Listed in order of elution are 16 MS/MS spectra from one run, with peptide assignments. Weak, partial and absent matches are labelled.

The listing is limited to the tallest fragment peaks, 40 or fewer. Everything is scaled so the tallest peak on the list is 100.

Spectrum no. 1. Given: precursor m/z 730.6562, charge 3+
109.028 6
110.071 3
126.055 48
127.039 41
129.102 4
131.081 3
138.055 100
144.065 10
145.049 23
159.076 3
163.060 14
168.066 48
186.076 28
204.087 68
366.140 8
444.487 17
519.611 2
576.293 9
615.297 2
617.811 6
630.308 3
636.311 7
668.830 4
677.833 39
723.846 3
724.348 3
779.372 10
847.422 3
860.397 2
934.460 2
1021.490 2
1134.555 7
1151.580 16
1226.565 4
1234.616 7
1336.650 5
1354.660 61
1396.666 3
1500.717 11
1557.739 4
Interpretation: ASSSFRPN[Glycan:HexNAc2Hex3Fuc1]GTK
Match confidence: strong, 90%
Protein's organism: Mus musculus
Fragment annotation: ox HexNAc fragment = 138.055; ox HexNAc = 204.087; Y1 = 1354.660; ox HexNAc-2H2O = 168.066; Y1^2+ = 677.833; ox HexNAc-H2O = 186.076; Y0 = 1151.580; Y1+Fuc = 1500.717; Y2^2+ = 779.372; ox HexNAc fragment = 144.065; Y0^2+ = 576.293; ox HexHexNAc = 366.140; b(6) = 636.311; Y2 = 1557.739; y(1)-18 = 129.102; a(2) = 131.081; b(2) = 159.076; b(8) = 847.422; Y3^2+ = 860.397

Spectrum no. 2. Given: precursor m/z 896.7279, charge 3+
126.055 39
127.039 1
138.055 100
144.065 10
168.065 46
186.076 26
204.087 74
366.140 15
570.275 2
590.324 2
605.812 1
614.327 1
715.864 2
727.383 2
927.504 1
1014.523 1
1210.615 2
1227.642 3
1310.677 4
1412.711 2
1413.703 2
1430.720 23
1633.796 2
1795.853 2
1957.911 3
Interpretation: VN[Glycan:HexNAc4Hex4]SSLHSQISR
Match confidence: strong, 90%
Protein's organism: Mus musculus
Fragment annotation: ox HexNAc fragment = 138.055; ox HexNAc = 204.087; ox HexNAc-2H2O = 168.065; ox HexNAc-H2O = 186.076; Y1 = 1430.720; ox HexHexNAc = 366.140; ox HexNAc fragment = 144.065; Y0 = 1227.642; Y4 = 1957.911; Y1^2+ = 715.864; Y3 = 1795.853; y(5) = 590.324; Y2 = 1633.796; y(6) = 727.383; Y0^2+ = 614.327; y(9) = 1014.523; y(8) = 927.504

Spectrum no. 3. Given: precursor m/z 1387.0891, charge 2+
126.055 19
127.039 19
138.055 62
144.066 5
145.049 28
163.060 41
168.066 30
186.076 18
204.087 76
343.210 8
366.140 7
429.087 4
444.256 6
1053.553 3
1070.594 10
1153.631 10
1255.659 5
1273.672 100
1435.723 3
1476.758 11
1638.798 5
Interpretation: ISGVGN[Glycan:HexNAc2Hex8]VTPAR
Match confidence: strong, 90%
Protein's organism: Mus musculus
Fragment annotation: Y1 = 1273.672; ox HexNAc = 204.087; ox HexNAc fragment = 138.055; ox HexNAc-2H2O = 168.066; ox HexNAc-H2O = 186.076; Y2 = 1476.758; Y0 = 1070.594; y(3) = 343.210; ox HexHexNAc = 366.140; y(4) = 444.256; Y3 = 1638.798; ox HexNAc fragment = 144.066

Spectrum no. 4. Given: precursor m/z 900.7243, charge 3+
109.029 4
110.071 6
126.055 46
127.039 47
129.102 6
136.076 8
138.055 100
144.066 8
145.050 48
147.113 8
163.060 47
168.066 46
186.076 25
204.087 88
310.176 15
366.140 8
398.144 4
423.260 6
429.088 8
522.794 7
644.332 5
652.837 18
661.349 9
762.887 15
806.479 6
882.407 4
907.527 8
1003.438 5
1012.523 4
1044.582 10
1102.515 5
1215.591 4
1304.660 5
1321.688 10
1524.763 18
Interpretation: YN[Glycan:HexNAc2Hex6]HTGQVVIYK
Match confidence: strong, 90%
Protein's organism: Mus musculus
Fragment annotation: ox HexNAc fragment = 138.055; ox HexNAc = 204.087; ox HexNAc-2H2O = 168.066; ox HexNAc-H2O = 186.076; Y1 = 1524.763; y(2) = 310.176; Y1^2+ = 762.887; y(9) = 1044.582; Y0 = 1321.688; Y0^2+ = 661.349; ox HexNAc fragment = 144.066; ox HexHexNAc = 366.140; imm Y = 136.076; y(8) = 907.527; y(1) = 147.113; y(9)^2+ = 522.794; y(3) = 423.260; y(1)-18 = 129.102; imm H = 110.071; y(7) = 806.479; b(9) = 1012.523; b(3)-17 = 398.144; b(8)-17 = 882.407

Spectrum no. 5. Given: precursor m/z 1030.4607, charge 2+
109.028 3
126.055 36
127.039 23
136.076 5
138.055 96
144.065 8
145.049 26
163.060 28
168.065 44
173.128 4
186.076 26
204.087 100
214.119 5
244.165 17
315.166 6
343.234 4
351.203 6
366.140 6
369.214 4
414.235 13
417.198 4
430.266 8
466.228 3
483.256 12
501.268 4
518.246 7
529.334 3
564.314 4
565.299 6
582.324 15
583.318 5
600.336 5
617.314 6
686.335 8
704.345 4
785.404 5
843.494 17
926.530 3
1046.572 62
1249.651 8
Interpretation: TVN[Glycan:HexNAc2Hex5]VSVPK
Match confidence: strong, 90%
Protein's organism: Mus musculus
Fragment annotation: ox HexNAc = 204.087; ox HexNAc fragment = 138.055; Y1 = 1046.572; ox HexNAc-2H2O = 168.065; ox HexNAc-H2O = 186.076; y(2) = 244.165; Y0 = 843.494; b(6)-18 = 582.324; b(4) = 414.235; b(5)-18 = 483.256; y(4) = 430.266; ox HexNAc fragment = 144.065; Y2 = 1249.651; ox HexHexNAc = 366.140; b(3) = 315.166; int VN = 214.119; b(6) = 600.336; a(2) = 173.128; b(5) = 501.268; y(3) = 343.234; y(5) = 529.334

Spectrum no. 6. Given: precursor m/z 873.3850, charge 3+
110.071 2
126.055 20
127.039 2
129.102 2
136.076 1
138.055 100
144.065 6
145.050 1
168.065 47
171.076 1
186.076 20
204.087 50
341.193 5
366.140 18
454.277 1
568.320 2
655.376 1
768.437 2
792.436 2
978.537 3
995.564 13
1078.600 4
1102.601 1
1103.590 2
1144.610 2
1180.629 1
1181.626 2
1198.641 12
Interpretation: N[Glycan:HexNAc4Hex5]LSLNIHGK
Match confidence: strong, 90%
Protein's organism: Mus musculus
Fragment annotation: ox HexNAc fragment = 138.055; ox HexNAc = 204.087; ox HexNAc-2H2O = 168.065; ox HexNAc-H2O = 186.076; ox HexHexNAc = 366.140; Y0 = 995.564; Y1 = 1198.641; ox HexNAc fragment = 144.065; y(3) = 341.193; y(1)-18 = 129.102; y(7) = 768.437; y(5) = 568.320; b(7) = 792.436; imm H = 110.071; y(4) = 454.277; b(6) = 655.376

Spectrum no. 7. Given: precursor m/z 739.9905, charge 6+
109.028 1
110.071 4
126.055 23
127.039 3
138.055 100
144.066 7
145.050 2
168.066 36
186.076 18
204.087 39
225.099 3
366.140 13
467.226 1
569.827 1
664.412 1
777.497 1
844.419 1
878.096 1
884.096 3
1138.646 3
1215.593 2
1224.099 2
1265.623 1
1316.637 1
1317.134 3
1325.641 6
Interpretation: HSIEHFNN[Glycan:HexNAc5Hex6]NTDHSHLFTLRK
Match confidence: strong, 90%
Protein's organism: Mus musculus
Fragment annotation: ox HexNAc fragment = 138.055; ox HexNAc = 204.087; ox HexNAc-2H2O = 168.066; ox HexNAc-H2O = 186.076; ox HexHexNAc = 366.140; ox HexNAc fragment = 144.066; Y1^2+ = 1325.641; imm H = 110.071; Y1^3+ = 884.096; b(2) = 225.099; y(9) = 1138.646; Y0^2+ = 1224.099; b(4) = 467.226; y(5) = 664.412; y(6) = 777.497; y(9)^2+ = 569.827

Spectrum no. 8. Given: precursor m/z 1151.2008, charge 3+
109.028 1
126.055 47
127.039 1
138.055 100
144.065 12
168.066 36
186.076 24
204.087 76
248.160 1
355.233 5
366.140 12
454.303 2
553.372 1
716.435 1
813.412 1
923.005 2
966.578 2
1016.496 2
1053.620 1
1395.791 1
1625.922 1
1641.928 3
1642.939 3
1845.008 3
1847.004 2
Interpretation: LLQVVYLHSNNITK plus an N-glycan near 1810 Da; its composition is open
Match confidence: strong, 90%
Fragment annotation: ox HexNAc fragment = 138.055; ox HexNAc = 204.087; ox HexNAc-2H2O = 168.066; ox HexNAc-H2O = 186.076; ox HexNAc fragment = 144.065; ox HexHexNAc = 366.140; b(3) = 355.233; Y0 13C = 1642.939; Y1 = 1845.008; Y0 = 1641.928; b(4) = 454.303; Y1^2+ = 923.005; b(8) = 966.578; b(5) = 553.372; b(6) = 716.435; y(2) = 248.160; y(7) = 813.412; b(9) = 1053.620

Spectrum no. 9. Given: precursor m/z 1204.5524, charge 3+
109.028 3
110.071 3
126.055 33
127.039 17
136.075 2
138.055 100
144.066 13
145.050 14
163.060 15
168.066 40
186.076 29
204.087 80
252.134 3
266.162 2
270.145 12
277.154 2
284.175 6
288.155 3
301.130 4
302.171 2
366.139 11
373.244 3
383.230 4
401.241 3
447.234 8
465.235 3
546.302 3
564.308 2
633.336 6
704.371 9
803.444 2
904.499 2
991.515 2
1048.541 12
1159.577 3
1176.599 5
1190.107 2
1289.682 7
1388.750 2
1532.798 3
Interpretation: unknown

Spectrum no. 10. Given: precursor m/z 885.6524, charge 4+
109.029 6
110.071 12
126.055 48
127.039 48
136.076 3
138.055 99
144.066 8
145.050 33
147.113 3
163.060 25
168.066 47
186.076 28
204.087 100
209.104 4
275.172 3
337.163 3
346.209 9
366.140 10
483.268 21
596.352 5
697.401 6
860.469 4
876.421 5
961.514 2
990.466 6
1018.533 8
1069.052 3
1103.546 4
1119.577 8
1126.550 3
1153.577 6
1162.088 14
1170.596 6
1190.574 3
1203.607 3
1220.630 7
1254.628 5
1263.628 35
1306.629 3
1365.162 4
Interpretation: ADGSFRLEN[Glycan:HexNAc2Hex5]ITTGTYTIHAQK
Match confidence: strong, 90%
Protein's organism: Mus musculus
Fragment annotation: ox HexNAc = 204.087; ox HexNAc fragment = 138.055; ox HexNAc-2H2O = 168.066; Y1^2+ = 1263.628; ox HexNAc-H2O = 186.076; y(4) = 483.268; Y0^2+ = 1162.088; imm H = 110.071; ox HexHexNAc = 366.140; y(3) = 346.209; y(9) = 1018.533; ox HexNAc fragment = 144.066; y(10) = 1119.577; y(11) = 1220.630; y(6) = 697.401; b(9) = 990.466; b(8) = 876.421; y(5) = 596.352; y(7) = 860.469; b(10) = 1103.546; Y2^2+ = 1365.162; int HA = 209.104; y(11)-17 = 1203.607; y(2) = 275.172; int HAQ = 337.163; imm Y = 136.076; y(19)^2+ = 1069.052; y(1) = 147.113; y(8) = 961.514

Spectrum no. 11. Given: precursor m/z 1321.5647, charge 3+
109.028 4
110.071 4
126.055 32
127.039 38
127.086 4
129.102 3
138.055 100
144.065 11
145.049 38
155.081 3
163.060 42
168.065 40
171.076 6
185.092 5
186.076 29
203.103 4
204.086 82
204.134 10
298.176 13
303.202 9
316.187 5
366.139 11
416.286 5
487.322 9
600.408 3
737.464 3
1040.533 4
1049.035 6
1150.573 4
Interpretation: TTLVDNNTWNNSHIALVGK plus an N-glycan near 1865 Da; its composition is open, taking the precursor as the M+1 isotope peak
Match confidence: strong, 90%
Fragment annotation: ox HexNAc fragment = 138.055; ox HexNAc = 204.086; ox HexNAc-2H2O = 168.065; ox HexNAc-H2O = 186.076; b(3)-18 = 298.176; ox HexHexNAc = 366.139; ox HexNAc fragment = 144.065; y(2) = 204.134; y(3) = 303.202; y(5) = 487.322; Y0^2+ = 1049.035; b(2)-18 = 185.092; b(3) = 316.187; y(4) = 416.286; imm H = 110.071; b(2) = 203.103; Y1^2+ = 1150.573; y(1)-18 = 129.102; y(6) = 600.408; y(7) = 737.464

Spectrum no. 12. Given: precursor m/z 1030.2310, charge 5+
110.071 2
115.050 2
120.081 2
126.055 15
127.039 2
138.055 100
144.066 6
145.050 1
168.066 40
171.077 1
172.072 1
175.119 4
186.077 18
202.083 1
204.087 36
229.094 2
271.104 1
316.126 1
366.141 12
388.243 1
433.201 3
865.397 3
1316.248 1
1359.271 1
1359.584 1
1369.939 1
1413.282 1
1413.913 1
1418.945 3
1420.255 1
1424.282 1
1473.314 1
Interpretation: none found

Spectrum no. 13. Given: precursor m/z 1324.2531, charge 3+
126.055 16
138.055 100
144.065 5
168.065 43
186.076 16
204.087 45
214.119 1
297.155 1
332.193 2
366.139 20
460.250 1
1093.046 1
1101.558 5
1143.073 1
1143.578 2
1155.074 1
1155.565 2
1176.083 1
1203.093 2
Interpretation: NVTFWGTPRPLC[Carbamidomethyl]EALQGQK, glycosylated (about 1769 Da of glycan, composition uncertain)
Match confidence: strong, 90%
Fragment annotation: ox HexNAc fragment = 138.055; ox HexNAc = 204.087; ox HexNAc-2H2O = 168.065; ox HexHexNAc = 366.139; ox HexNAc-H2O = 186.076; ox HexNAc fragment = 144.065; Y0^2+ = 1101.558; y(3) = 332.193; Y1^2+ = 1203.093; y(10) = 1143.578; y(4) = 460.250; b(2) = 214.119; b(3)-18 = 297.155

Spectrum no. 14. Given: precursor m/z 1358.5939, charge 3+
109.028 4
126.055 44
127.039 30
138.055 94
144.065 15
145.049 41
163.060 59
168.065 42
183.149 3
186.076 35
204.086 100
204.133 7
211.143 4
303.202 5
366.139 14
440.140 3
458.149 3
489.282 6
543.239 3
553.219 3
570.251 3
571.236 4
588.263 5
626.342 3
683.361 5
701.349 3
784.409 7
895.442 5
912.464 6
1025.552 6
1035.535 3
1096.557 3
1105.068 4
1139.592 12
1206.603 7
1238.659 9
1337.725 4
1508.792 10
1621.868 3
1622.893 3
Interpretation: SN[Glycan:HexNAc2Hex9]DTGLLGNVVNIQTGHWVGK
Match confidence: strong, 90%
Protein's organism: Mus musculus
Fragment annotation: ox HexNAc = 204.086; ox HexNAc fragment = 138.055; ox HexNAc-2H2O = 168.065; ox HexNAc-H2O = 186.076; ox HexNAc fragment = 144.065; ox HexHexNAc = 366.139; y(10) = 1139.592; y(14) = 1508.792; y(11) = 1238.659; Y1^2+ = 1206.603; y(7) = 784.409; y(2) = 204.133; y(4) = 489.282; y(8) = 912.464; y(9) = 1025.552; b(6) = 588.263; y(6) = 683.361; y(3) = 303.202; y(8)-17 = 895.442; b(6)-17 = 571.236; Y0^2+ = 1105.068; y(12) = 1337.725; y(5) = 626.342; b(6)-18 = 570.251; b(7) = 701.349; y(15) = 1621.868; b(5)-17 = 458.149

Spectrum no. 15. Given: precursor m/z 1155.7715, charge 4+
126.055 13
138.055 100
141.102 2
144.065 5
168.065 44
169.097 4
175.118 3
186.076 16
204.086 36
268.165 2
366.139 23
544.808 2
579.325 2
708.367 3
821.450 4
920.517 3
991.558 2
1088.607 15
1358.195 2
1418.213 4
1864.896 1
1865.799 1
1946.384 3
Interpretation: unassigned

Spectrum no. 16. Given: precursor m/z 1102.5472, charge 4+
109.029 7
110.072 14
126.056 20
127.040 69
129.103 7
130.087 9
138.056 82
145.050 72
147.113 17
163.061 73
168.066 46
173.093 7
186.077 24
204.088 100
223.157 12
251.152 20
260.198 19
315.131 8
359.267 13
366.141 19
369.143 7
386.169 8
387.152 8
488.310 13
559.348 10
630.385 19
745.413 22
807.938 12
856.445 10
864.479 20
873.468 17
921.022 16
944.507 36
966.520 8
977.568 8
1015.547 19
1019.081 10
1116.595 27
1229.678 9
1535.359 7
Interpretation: no peptide assigned

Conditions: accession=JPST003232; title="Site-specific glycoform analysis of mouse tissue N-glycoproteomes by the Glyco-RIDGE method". Sample from Mus musculus. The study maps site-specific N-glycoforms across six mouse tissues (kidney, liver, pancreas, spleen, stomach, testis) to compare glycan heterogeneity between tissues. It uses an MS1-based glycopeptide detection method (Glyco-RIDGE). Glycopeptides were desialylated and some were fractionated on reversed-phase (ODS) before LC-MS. Tissue proteins digested, glycopeptides enriched and desialylated (sialidase), optionally fractionated on ODS; analysed on monolithic column nanoLC with LTQ Orbitrap Velos, data-dependent HCD. Peptides were generated by digestion with trypsin. MS/MS acquired on LTQ Orbitrap Velos.